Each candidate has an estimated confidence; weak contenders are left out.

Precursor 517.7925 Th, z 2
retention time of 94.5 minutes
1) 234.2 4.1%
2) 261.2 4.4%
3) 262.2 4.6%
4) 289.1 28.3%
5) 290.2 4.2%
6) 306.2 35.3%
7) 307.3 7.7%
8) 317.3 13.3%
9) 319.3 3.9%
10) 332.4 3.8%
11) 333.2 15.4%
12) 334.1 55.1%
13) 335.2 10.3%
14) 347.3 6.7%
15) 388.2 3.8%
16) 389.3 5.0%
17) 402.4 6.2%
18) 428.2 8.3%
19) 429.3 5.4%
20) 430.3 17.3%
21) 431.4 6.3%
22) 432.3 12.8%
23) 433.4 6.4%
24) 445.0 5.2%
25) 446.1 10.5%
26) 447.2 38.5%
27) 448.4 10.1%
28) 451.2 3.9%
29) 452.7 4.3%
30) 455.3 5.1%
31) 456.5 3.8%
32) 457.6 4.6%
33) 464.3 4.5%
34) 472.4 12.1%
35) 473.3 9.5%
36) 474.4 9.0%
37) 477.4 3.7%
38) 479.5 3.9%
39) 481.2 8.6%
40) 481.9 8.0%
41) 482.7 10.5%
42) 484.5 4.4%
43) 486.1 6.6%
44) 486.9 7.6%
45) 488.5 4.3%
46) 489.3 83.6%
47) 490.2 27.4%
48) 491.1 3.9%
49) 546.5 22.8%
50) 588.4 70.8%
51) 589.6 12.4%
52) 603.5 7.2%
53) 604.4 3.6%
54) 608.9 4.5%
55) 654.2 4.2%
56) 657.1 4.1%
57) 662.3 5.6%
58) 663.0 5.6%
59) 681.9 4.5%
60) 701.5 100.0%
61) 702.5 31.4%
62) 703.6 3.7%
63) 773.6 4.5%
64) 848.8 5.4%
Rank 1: WFLVGVASR 99%
PTMs: none
Molecular formula: C50H75N13O11
Calculated monoisotopic mass: 1033.5709 Da
Bonds covered: 6 of 8
From protein: Complement C8 gamma chain (C8G, A0A8V1A8R6)
Residues: 49-57
Protein's organism: Gallus gallus
Neutral mass: 1033.570 Da
Order not shown by the fragments: W1-F2, S8-R9
Identified fragments:
| m/z | ion |
|---|---|
| 262.2 | y2 |
| 306.2 | a2 |
| 333.2 | y3 |
| 334.1 | b2 |
| 430.3 | b3-NH3 |
| 431.4 | b3-NH3 isotope |
| 432.3 | y4 |
| 447.2 | b3 |
| 448.4 | b3 isotope |
| 472.4 | y5-NH3 |
| 489.3 | y5 |
| 490.2 | y5 isotope |
| 546.5 | b4 |
| 588.4 | y6 |
| 589.6 | y6 isotope |
| 603.5 | b5 |
| 604.4 | b5 isotope |
| 701.5 | y7 |
| 773.6 | b7 |

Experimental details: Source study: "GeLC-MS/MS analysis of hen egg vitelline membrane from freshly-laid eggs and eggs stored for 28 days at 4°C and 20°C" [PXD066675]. The biological material was derived from Gallus gallus. Experimental condition: strain: Lohmann Tradition laying hens; material: egg vitelline membrane; time: 0 days (freshly laid); treatment: none (freshly laid). Proteolytic enzyme: trypsin. Analysis was carried out on LTQ Orbitrap Velos. Fragments were measured at unit resolution, so match them within 0.5 m/z.